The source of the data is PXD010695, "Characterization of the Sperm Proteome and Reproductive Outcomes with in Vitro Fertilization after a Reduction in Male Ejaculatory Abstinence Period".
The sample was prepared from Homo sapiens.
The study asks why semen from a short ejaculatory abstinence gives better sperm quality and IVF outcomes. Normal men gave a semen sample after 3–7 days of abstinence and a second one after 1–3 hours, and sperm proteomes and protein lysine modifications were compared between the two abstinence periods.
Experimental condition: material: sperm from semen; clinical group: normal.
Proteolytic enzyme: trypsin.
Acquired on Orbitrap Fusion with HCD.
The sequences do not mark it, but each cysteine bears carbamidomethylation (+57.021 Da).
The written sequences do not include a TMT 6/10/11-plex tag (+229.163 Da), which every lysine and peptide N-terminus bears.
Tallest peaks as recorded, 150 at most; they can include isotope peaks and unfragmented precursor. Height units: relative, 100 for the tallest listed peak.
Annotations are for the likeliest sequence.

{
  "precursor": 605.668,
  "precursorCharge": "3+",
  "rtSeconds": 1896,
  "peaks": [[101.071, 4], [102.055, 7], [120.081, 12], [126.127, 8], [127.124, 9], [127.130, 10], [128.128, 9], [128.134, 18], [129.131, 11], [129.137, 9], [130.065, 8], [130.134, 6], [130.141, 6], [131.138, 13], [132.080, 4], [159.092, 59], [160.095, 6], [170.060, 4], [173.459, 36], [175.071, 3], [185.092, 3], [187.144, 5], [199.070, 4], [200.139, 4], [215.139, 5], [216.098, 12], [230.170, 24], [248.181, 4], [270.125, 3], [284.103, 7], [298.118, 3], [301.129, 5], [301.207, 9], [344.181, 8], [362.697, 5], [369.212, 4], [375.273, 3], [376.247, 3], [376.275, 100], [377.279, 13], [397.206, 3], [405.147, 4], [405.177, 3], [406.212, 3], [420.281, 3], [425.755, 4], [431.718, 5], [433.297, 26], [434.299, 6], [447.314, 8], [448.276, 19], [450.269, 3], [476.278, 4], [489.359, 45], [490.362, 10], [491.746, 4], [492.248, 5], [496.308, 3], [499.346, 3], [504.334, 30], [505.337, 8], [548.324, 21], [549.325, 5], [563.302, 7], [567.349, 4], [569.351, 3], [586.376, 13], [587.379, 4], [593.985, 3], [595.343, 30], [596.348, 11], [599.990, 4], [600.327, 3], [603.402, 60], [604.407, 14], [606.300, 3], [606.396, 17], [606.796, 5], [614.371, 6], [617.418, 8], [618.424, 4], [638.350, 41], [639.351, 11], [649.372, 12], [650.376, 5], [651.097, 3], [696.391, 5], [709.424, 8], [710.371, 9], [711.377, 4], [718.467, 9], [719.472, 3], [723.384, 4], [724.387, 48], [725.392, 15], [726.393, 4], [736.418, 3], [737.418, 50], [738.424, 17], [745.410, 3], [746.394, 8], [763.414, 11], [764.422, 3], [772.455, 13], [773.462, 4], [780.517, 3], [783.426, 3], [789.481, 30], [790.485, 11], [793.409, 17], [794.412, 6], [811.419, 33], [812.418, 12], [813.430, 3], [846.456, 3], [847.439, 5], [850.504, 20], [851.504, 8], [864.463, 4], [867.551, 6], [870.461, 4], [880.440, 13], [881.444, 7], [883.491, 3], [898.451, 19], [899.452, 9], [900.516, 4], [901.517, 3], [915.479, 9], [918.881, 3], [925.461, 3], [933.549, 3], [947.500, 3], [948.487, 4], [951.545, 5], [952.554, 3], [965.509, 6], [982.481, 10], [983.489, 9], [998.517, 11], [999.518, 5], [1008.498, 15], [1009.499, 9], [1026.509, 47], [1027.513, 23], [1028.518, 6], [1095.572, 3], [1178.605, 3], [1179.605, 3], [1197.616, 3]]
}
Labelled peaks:
376.275	y1
489.359	y2
603.402	y3
789.481	y4
301.207	b1
448.276	b2
595.343	b3
724.387	b4
811.419	b5
898.451	b6
1026.509	b7
586.376	y3-NH3
772.455	y4-NH3
900.516	y5-NH3
793.409	b5-H2O
880.440	b6-H2O
1008.498	b7-H2O
420.281	a2
567.349	a3
696.391	a4
783.426	a5
870.461	a6
998.517	a7
599.990	precursor-NH3 3+
175.071	int SS
216.098	int SQ
301.129	int WN
101.071	immonium Q
102.055	immonium E
120.081	immonium F
159.092	immonium W
230.170	tag ion
126.127	reporter ion
127.124	reporter ion
127.130	reporter ion
128.128	reporter ion
128.134	reporter ion
129.131	reporter ion
129.137	reporter ion
130.134	reporter ion
130.141	reporter ion
131.138	reporter ion
160.095	immonium W isotope
377.279	y1 isotope
490.362	y2 isotope
587.379	y3-NH3 isotope
596.348	b3 isotope
600.327	precursor-NH3 3+ isotope
604.407	y3 isotope
725.392	b4 isotope
726.393	b4 2nd isotope
773.462	y4-NH3 isotope
790.485	y4 isotope
794.412	b5-H2O isotope
812.418	b5 isotope
881.444	b6-H2O isotope
899.452	b6 isotope
901.517	y5-NH3 isotope
999.518	a7 isotope
1009.499	b7-H2O isotope
1027.513	b7 isotope
1028.518	b7 2nd isotope
Ranked matches:
1. AFFESSQWNIK | confident, 99%
PTMs: only the fixed ones
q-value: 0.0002
Residues whose order the peaks leave open: none
Probable second peptide in the scan: FFNVLTTNTDGK, charge 3, m/z 605.67; its peaks: y2 433.297, y3 548.324, b3 638.350, y4 649.372, b4 737.418, y5 763.414, b5 850.504, y6 864.463, b6 951.545, y7 965.509